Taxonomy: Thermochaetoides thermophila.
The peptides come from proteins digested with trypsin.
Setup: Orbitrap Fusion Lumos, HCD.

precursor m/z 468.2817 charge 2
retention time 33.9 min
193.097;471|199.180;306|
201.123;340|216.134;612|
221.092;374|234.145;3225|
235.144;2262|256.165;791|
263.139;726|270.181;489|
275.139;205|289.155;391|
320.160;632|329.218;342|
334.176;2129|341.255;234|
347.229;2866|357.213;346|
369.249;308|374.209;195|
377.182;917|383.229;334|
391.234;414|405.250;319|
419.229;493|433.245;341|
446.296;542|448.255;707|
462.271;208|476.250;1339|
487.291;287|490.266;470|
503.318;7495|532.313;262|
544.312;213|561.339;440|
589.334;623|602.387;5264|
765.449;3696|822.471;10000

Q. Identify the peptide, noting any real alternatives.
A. LGYVGVISK, probability 0.99

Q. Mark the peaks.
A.
mz,ion
193.097,internal-GY-CO
201.123,internal-IS
216.134,y2-H2O
221.092,internal-GY
234.145,y2
235.144,internal-YV-CO
256.165,internal-VGV
263.139,internal-YV
270.181,internal-GVI
320.160,internal-GYV
329.218,y3-H2O
334.176,b3
347.229,y3
357.213,internal-GVIS
369.249,internal-VGVI
377.182,internal-GYVG
383.229,y7²⁺
405.250,a4
419.229,internal-YVGV
433.245,b4
446.296,y4
462.271,a5
490.266,b5
503.318,y5
561.339,a6
589.334,b6
602.387,y6
765.449,y7
822.471,y8